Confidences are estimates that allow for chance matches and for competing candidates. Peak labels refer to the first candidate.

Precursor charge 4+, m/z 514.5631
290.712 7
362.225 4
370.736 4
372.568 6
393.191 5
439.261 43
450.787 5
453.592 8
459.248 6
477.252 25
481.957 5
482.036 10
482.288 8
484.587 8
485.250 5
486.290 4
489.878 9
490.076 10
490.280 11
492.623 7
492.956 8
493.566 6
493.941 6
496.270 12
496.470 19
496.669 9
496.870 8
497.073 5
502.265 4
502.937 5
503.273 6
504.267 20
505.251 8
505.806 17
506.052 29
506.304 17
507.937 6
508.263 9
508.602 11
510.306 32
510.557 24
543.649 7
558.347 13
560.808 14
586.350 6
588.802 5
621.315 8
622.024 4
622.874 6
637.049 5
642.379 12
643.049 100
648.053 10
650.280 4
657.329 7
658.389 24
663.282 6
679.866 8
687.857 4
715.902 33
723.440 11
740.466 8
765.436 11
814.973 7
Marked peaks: 450.787 -> y7++; 558.347 -> y9++ +SK; 372.568 -> y9+++; 622.874 -> y10++ +E; 658.389 -> y11++ +A; 439.261 -> y11+++; 715.902 -> y12++ +D; 765.436 -> y13++ +V; 814.973 -> y14++ +V; 543.649 -> y14+++; 586.350 -> y15+++ +K; 643.049 -> y17+++ +GI; 740.466 -> b7+; 370.736 -> b7++; 723.440 -> b7-NH3+; 362.225 -> b7-NH3++; 510.306 -> p-NH3++++; 510.557 -> p-NH3++++ isotope
Best candidate: KGIKVVDAESKQKVRKEL
Confidence: secure, 99%
Mods: none
Formula: C90H163N27O27
Calculated mass: 2054.2212 Da
Precursor mass error: +1.0 ppm
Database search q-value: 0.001
From protein: Uncharacterized protein (CHLRE_06g306100v5, A0A2K3DRB9)
Protein positions: 58-75
Taxon: Chlamydomonas reinhardtii
Observed mass: 2054.223 Da
Order taken from the database: G2-I3, S10-K11, Q12-L18

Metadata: Taxonomy: Chlamydomonas reinhardtii. Co-fractionation and crosslinking mass spectrometry to discover conserved protein complexes in Chlamydomonas reinhardtii. A native cell extract was separated by size exclusion chromatography. Each fraction was crosslinked with DSSO and digested with trypsin or chymotrypsin, and each digest was run twice. Recorded for this sample: run type: fraction series; strain: UTEX 90; material: whole-cell native extract; treatment: DSSO crosslinking (0.5 mM, 1 hour); extract: size exclusion chromatography fraction of native extract; fraction: SEC fraction 15. Proteins were proteolysed with chymotrypsin. How were the spectra acquired? On Orbitrap Fusion Lumos, using CID.